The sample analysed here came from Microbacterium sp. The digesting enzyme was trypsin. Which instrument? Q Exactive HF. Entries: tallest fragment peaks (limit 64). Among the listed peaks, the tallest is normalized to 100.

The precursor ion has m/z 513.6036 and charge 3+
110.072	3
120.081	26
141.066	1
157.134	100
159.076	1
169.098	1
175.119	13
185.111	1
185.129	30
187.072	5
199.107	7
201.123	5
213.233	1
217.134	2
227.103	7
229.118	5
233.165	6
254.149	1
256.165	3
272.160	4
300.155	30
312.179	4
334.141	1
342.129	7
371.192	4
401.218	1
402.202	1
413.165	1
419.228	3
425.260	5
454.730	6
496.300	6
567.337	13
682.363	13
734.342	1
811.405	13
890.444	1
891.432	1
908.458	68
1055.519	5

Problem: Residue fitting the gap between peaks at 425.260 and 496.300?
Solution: The spacing of 71.040 matches alanine (A), whose residue mass is 71.037.

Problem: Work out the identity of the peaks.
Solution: imm(H) (110.072), imm(F) (120.081), a(2) (157.134), AD-CO internal (159.076), y(1) (175.119), b(2) (185.129), AD internal (187.072), PE-CO internal (199.107), DL-CO internal (201.123), PE internal (227.103), DL internal (229.118), b(3) (256.165), IAD internal (300.155), y(2) (312.179), PED internal (342.129), b(4) (371.192), PEDA internal (413.165), y(3) (425.260), y(8)^2+ (454.730), y(4) (496.300), y(5) (567.337), y(6) (682.363), y(7) (811.405), y(8)-H2O (890.444), y(8)-NH3 (891.432), y(8) (908.458), y(9) (1055.519)

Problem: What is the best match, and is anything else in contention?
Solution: {"AIADLFPEDAALHR": 0.99}

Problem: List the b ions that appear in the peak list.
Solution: b2, b3 and b4.

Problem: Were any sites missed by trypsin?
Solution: Zero.

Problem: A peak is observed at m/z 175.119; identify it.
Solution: m/z 175.119, ion y(1), the last residue (R), charge 1+.

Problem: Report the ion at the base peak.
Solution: m/z 157.134 is due to a(2), that is, the first 2 residues (AI), charge 1+, minus CO.